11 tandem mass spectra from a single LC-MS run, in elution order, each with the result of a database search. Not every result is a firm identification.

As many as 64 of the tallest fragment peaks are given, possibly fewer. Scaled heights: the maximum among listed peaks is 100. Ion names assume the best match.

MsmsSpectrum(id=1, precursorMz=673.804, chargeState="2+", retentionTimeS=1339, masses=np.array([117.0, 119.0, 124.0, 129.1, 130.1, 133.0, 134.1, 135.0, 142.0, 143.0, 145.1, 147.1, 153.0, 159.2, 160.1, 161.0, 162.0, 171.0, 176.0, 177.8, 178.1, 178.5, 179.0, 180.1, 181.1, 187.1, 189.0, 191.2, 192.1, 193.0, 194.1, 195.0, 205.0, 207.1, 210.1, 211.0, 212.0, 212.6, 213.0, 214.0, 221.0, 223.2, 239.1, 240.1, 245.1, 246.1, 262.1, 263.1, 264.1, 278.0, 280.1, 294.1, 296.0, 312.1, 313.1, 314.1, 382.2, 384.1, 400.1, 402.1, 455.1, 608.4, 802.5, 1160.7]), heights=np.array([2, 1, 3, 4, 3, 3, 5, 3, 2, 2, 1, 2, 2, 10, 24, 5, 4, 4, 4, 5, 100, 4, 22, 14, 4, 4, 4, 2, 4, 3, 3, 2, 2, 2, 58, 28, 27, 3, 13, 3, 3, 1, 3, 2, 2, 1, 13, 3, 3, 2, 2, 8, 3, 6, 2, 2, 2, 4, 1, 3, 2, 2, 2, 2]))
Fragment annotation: none
Putative IDs: no reliable match

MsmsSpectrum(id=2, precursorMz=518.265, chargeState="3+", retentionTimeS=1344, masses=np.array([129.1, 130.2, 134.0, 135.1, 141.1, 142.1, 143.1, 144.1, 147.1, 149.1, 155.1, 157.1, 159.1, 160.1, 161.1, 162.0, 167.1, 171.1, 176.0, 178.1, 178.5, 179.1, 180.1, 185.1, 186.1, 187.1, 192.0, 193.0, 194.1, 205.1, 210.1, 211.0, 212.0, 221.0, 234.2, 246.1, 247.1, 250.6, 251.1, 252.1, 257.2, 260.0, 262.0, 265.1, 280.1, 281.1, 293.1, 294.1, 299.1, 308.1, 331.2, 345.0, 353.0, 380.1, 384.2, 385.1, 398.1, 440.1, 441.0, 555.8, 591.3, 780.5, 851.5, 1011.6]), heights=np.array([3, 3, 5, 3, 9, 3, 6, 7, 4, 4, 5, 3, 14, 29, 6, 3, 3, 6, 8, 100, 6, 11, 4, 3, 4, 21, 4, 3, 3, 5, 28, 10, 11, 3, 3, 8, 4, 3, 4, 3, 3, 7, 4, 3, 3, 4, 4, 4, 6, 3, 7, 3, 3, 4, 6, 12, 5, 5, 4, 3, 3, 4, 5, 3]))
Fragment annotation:
* 147.1 = y1
* 234.2 = y2
* 331.2 = y3
* 385.1 = y7²⁺
* 1011.6 = y9
* 555.8 = y10²⁺
* 591.3 = y11²⁺
* 187.1 = b2
* 129.1 = y1-H2O
* 159.1 = a2
Putative IDs: {"GENAAVNQRPANPSK": "probable, 90%"}
Backbone bonds with an ion: 8 of 14

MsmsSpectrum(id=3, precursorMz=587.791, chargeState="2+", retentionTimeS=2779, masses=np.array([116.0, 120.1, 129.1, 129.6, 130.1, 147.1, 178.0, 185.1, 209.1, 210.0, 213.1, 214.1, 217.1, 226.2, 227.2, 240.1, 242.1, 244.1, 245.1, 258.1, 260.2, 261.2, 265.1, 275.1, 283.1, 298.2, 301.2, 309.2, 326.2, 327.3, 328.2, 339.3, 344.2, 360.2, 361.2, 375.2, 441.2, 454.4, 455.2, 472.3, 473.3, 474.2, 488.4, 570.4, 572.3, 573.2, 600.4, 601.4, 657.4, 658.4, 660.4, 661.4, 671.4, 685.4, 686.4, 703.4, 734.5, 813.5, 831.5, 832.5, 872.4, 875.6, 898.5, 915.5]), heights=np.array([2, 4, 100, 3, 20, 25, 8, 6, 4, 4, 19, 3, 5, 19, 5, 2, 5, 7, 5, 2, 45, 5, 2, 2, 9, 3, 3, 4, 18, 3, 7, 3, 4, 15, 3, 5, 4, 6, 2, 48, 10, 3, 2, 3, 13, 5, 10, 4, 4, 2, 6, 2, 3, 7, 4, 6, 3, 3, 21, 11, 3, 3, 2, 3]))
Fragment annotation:
* 147.1 = y1
* 260.2 = y2
* 375.2 = y3
* 472.3 = y4
* 734.5 = y6
* 831.5 = y7
* 344.2 = b3
* 441.2 = b4
* 703.4 = b6
* 915.5 = b8
* 129.1 = y1-H2O
* 242.1 = y2-H2O
* 454.4 = y4-H2O
* 813.5 = y7-H2O
* 326.2 = b3-H2O
* 685.4 = b6-H2O
* 898.5 = b8-NH3
* 120.1 = immonium F
* 473.3 = y4+i
* 832.5 = y7+i
Putative IDs: {"[Carbamyl]-GDKPFDPDLK": "favoured, 75%", "another sequence or form": "outside chance, 25%"}

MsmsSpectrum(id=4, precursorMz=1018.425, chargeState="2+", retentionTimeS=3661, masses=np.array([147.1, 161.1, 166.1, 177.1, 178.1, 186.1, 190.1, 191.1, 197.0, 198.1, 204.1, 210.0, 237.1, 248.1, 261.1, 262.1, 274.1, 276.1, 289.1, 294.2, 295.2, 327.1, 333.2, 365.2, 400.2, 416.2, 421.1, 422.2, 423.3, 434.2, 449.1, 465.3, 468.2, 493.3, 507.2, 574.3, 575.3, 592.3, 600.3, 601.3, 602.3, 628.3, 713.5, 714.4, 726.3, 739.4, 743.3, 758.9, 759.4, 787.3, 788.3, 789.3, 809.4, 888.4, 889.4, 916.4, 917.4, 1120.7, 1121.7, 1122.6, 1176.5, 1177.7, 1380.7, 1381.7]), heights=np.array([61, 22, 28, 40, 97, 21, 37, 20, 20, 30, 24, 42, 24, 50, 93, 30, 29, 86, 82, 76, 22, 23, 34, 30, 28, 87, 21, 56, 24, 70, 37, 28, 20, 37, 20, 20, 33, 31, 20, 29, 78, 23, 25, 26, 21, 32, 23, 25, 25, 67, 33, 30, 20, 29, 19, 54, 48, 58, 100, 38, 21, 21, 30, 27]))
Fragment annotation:
* 147.1 = y1
* 294.2 = y2
* 365.2 = y3
* 422.2 = y4
* 493.3 = y5
* 713.5 = y7
* 1120.7 = y10
* 289.1 = b2
* 449.1 = b3
* 787.3 = b6
* 916.4 = b7
* 507.2 = b8²⁺
* 1176.5 = b9
* 276.1 = y2-H2O
* 190.1 = a1
* 261.1 = a2
* 421.1 = a3
* 788.3 = b6+i
Putative IDs: {"[Carbamidomethyl]-C[Carbamidomethyl]AC[Carbamidomethyl]SNHEPYFGYAGAFK": "uncertain, 60%", "another sequence or form": "uncertain, 40%"}

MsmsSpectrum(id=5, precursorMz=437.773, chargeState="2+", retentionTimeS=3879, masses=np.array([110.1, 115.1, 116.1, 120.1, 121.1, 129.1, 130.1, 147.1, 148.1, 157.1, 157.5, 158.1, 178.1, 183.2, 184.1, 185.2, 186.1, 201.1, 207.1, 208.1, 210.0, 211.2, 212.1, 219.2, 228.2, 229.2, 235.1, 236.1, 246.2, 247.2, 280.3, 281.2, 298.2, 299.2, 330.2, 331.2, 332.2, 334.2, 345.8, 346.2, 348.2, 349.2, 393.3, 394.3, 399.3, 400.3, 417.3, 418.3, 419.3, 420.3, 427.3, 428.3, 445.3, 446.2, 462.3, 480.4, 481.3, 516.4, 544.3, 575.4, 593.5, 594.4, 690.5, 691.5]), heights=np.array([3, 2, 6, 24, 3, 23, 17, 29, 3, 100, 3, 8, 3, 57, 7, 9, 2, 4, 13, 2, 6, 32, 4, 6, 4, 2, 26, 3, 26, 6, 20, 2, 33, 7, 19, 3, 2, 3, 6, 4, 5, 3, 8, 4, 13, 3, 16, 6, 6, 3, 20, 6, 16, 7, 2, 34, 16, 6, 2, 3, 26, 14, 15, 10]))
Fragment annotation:
* 147.1 = y1
* 246.2 = y2
* 393.3 = y3
* 480.4 = y4
* 593.5 = y5
* 690.5 = y6
* 185.2 = b2
* 129.1 = y1-H2O
* 228.2 = y2-H2O
* 462.3 = y4-H2O
* 575.4 = y5-H2O
* 157.1 = a2
* 120.1 = immonium F
Putative IDs: {"AIPLSFVK": "secure, 99%"}
Backbone bonds with an ion: 6 of 7

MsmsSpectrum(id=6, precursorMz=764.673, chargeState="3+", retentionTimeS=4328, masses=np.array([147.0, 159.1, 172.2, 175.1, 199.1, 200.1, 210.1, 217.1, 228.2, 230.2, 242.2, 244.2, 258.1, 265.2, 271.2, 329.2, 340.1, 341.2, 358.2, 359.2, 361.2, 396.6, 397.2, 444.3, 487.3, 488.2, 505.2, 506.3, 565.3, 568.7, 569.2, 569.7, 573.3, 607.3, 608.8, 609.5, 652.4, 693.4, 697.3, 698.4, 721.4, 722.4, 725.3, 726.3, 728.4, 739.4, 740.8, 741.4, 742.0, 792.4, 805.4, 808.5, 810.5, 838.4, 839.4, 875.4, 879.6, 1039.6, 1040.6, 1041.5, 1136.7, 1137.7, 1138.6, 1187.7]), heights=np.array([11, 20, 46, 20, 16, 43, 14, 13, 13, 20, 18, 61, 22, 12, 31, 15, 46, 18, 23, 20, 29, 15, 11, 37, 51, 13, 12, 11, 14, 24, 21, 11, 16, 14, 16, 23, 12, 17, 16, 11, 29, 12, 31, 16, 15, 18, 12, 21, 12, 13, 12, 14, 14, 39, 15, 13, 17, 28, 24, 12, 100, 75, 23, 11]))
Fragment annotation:
* 147.0 = y1
* 244.2 = y2
* 565.3 = y5
* 693.4 = y6
* 808.5 = y7
* 1039.6 = y9
* 1136.7 = y10
* 568.7 = y10²⁺
* 742.0 = y13²⁺
* 200.1 = b2
* 271.2 = b3
* 358.2 = b4
* 505.2 = b5
* 652.4 = b6
* 739.4 = b7
* 810.5 = b8
* 609.5 = y11-H2O²⁺
* 340.1 = b4-H2O
* 487.3 = b5-H2O
* 721.4 = b7-H2O
* 792.4 = b8-H2O
* 172.2 = a2
* 488.2 = b5-H2O+i
* 722.4 = b7-H2O+i
* 1137.7 = y10+i
Putative IDs: {"[Carbamidomethyl]-AAASFFSASC[Carbamidomethyl]VPC[Carbamidomethyl]ADQSSFPK": "favoured, 70%", "another sequence or form": "outside chance, 30%"}

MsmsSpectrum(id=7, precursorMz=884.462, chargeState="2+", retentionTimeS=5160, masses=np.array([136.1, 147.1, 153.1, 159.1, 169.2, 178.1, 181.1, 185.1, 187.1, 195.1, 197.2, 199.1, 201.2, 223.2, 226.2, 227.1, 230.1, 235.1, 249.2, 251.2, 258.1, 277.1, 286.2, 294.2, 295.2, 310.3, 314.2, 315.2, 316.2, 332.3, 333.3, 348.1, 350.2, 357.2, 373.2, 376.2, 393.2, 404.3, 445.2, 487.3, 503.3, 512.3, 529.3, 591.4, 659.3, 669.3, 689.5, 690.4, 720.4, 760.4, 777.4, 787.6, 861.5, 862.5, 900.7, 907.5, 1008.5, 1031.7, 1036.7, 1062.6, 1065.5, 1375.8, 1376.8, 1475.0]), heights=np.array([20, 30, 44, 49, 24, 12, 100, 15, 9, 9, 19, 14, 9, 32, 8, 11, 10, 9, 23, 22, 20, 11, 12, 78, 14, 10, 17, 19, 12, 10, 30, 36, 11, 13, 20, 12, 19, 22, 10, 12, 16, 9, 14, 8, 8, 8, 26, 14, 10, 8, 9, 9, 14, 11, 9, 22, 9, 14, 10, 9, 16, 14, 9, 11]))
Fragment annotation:
* 147.1 = y1
* 333.3 = y2
* 404.3 = y3
* 503.3 = y4
* 689.5 = y5
* 760.4 = y6
* 861.5 = y7
* 1031.7 = y9
* 1375.8 = y12
* 181.1 = b1
* 294.2 = b2
* 393.2 = b3
* 907.5 = b8
* 1008.5 = b9
* 315.2 = y2-H2O
* 591.4 = b5-H2O
* 720.4 = b6-NH3
* 777.4 = b7-NH3
* 1062.6 = b10-NH3
* 153.1 = a1
* 159.1 = immonium W
* 690.4 = y5+i
* 1376.8 = y12+i
Putative IDs: {"[Carbamyl]-HIVSEQGITAWVAWK": "probable, 90%"}
Backbone bonds with an ion: 11 of 14

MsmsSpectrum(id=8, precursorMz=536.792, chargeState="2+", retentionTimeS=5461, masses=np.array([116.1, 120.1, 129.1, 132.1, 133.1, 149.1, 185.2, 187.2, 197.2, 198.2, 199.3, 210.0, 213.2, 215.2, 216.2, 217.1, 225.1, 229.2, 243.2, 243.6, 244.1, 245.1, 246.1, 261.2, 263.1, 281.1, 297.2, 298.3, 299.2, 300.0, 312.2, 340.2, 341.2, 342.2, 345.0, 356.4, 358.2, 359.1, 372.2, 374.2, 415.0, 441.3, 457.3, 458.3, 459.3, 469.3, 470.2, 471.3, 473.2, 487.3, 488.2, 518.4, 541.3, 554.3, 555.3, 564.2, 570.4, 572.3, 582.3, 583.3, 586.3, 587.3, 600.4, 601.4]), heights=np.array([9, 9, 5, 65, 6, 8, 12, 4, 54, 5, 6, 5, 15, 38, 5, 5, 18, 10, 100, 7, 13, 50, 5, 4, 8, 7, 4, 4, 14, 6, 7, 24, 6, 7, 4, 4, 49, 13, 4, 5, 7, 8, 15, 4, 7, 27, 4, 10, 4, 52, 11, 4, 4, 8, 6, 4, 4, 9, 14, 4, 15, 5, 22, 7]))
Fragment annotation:
* 132.1 = y1
* 261.2 = y2
* 374.2 = y3
* 586.3 = y5
* 243.2 = b2
* 358.2 = b3
* 487.3 = b4
* 600.4 = b5
* 225.1 = b2-H2O
* 340.2 = b3-H2O
* 469.3 = b4-H2O
* 582.3 = b5-H2O
* 215.2 = a2
* 459.3 = a4
* 572.3 = a5
* 359.1 = b3+i
* 470.2 = b4-H2O+i
* 488.2 = b4+i
* 583.3 = b5-H2O+i
* 587.3 = y5+i
* 601.4 = b5+i
Putative IDs: {"EIDEIVIEL": "secure, 99%"}
Backbone bonds with an ion: 7 of 8

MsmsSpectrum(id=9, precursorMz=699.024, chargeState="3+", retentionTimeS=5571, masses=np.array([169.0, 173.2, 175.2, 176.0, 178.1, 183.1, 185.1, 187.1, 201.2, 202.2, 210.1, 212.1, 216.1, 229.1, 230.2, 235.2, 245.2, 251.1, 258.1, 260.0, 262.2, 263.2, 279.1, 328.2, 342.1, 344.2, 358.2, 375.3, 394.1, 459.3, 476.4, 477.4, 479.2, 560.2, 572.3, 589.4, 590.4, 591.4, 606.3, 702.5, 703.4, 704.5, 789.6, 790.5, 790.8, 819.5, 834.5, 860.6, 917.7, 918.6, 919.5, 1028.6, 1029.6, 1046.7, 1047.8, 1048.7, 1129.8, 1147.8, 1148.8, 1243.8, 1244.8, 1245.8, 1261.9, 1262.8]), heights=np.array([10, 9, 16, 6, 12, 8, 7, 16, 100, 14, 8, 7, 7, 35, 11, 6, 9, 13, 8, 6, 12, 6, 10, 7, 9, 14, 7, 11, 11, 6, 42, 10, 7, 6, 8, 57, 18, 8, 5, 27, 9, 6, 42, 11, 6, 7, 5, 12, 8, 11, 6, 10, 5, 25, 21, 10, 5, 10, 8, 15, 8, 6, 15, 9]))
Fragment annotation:
* 175.2 = y1
* 262.2 = y2
* 375.3 = y3
* 476.4 = y4
* 589.4 = y5
* 702.5 = y6
* 789.6 = y7
* 860.6 = y8
* 917.7 = y9
* 1046.7 = y10
* 1147.8 = y11
* 1261.9 = y12
* 229.1 = b2
* 572.3 = b5
* 834.5 = b7
* 245.2 = y2-NH3
* 358.2 = y3-NH3
* 1028.6 = y10-H2O
* 1129.8 = y11-H2O
* 201.2 = a2
* 477.4 = y4+i
* 590.4 = y5+i
* 703.4 = y6+i
* 790.5 = y7+i
* 1047.8 = y10+i
* 1148.8 = y11+i
* 1262.8 = y12+i
Putative IDs: {"DLLDDYVNTQ[Deamidated]GASLLTLSR": "probable, 85%", "DLLDDYVN[Deamidated]TQGASLLTLSR": "outside chance, 10%"}
Localization is not certain.
Backbone bonds with an ion: 14 of 18

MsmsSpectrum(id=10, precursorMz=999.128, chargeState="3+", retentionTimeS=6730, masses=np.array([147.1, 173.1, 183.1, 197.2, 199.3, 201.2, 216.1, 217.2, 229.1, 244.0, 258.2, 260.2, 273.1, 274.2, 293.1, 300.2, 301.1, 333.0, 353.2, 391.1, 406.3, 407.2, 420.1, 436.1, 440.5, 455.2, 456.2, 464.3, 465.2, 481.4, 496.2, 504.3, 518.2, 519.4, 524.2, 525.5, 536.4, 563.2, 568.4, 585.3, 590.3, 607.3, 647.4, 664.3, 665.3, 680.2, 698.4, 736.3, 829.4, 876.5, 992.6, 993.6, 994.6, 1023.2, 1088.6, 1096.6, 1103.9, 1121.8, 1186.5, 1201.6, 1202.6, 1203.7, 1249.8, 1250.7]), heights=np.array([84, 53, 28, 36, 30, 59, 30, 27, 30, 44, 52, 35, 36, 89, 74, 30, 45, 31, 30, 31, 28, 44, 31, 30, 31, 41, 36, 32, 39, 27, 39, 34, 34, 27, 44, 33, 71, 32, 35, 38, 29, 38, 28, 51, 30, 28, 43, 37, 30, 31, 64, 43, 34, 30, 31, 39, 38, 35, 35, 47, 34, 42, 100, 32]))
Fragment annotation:
* 147.1 = y1
* 260.2 = y2
* 407.2 = y3
* 536.4 = y4
* 664.3 = y5
* 992.6 = y8
* 1249.8 = y10
* 1186.5 = y20²⁺
* 173.1 = b2
* 301.1 = b3
* 464.3 = b4
* 1088.6 = b9
* 1201.6 = b10
* 647.4 = y5-NH3
* 273.1 = a3
* 436.1 = a4
* 993.6 = y8+i
* 1202.6 = b10+i
* 1250.7 = y10+i
Putative IDs: {"GDQYC[Carbamidomethyl]GDYELFVEAVEQNTLQEFLK": "secure, 99%"}
Backbone bonds with an ion: 13 of 24

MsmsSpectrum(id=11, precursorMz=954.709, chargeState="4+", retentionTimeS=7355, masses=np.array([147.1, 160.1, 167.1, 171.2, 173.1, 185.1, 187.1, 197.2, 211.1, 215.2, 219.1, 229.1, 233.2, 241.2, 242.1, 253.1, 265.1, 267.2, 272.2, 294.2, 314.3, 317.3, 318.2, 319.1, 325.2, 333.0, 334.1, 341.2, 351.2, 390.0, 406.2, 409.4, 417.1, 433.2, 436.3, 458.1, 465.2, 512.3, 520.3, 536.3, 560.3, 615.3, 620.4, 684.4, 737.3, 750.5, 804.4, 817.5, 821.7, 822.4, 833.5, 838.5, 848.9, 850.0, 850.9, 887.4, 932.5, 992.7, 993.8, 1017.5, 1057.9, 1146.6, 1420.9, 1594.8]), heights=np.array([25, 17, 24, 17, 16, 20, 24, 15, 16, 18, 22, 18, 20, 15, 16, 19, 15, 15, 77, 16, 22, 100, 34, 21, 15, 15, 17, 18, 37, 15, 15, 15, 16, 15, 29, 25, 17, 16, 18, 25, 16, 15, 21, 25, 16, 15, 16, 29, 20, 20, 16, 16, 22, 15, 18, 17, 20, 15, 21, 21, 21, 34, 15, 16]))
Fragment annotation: none
Putative IDs: no peptide assigned

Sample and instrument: The protein sample was treated with trypsin for digestion. Fragment ions were generated by HCD. Fragment m/z values are accurate only to about 0.5.